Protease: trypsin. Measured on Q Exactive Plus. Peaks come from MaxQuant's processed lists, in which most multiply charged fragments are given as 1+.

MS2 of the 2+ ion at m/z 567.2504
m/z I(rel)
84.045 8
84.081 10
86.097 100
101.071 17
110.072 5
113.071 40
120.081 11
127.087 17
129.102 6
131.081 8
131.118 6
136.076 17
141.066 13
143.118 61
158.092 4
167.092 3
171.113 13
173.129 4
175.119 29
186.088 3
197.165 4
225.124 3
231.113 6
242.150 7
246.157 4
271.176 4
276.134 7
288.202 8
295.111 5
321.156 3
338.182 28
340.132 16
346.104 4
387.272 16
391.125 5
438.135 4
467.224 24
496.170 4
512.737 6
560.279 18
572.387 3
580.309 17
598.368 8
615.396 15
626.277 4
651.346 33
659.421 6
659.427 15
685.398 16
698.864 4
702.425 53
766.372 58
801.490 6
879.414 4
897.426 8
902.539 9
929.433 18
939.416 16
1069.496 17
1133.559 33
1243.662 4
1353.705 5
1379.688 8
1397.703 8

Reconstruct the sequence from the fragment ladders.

Given a precursor m/z of 567.2504 and a charge of 2+, the neutral mass equals 1132.486 Da.

y ladder (C-terminus first), start = water + proton (19.018):
y1 175.119: +156.101 = R
y2 338.182: +163.063 = Y
y3 467.224: +129.042 = E
y4 580.309: +113.085 = L/I
y5 651.346: +71.037 = A
y6 766.372: +115.026 = D
y7 929.433: +163.061 = Y
End of the y ladder to MH+: 204.06 = a gap, perhaps G + M(+15.99)

Putting the steps together: (204.06 Da)YDALEYR. This is not a full sequence. L stands for leucine or isoleucine, which have the same mass.

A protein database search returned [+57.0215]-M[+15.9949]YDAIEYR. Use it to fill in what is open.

The gap of 204.06 is [+57.0215]-M[+15.9949], calculated 204.057.
The whole peptide comes to 1132.486 Da, against 1132.486 measured.

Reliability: very likely
Peak labels:
84.045 immonium E-H2O
86.097 immonium L/I
136.076 immonium Y
158.092 y1-NH3
175.119 y1
321.156 y2-NH3
338.182 y2
340.132 a2
467.224 y3
580.309 y4
651.346 y5
766.372 y6
929.433 y7